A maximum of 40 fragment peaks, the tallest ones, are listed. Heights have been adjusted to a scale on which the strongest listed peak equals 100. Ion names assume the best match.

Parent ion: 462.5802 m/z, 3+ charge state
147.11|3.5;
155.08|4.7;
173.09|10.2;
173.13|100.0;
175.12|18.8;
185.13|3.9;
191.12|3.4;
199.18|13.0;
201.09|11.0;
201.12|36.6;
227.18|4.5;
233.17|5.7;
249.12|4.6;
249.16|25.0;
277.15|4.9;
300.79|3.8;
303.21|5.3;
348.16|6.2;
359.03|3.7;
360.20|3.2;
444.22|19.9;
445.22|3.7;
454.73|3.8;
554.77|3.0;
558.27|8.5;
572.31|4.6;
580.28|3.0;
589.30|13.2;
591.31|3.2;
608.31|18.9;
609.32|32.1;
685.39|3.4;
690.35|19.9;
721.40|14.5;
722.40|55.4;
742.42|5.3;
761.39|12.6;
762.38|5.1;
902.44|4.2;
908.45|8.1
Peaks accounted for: 175.12: y1 +R, 444.22: y4 +PGD, 572.31: y5 +K, 685.39: y6 +L, 742.42: y7 +G, 902.44: y8 +C(+57.02), 580.28: y11^2 +EGA, 227.18: b2 +IL, 199.18: a2
Proposed peptide: ILEGAC(+57.02)GLKPGDR
P(correct): 90%
Matched intensity: 15% | Backbone bonds with an ion: 7 of 12 | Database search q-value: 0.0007 | Neutral mass: 1384.719 Da

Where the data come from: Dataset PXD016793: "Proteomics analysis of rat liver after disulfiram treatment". Sample origin: Rattus norvegicus. Digestion of the proteins employed trypsin. The instrument in this experiment was Q Exactive; ions were fragmented by HCD.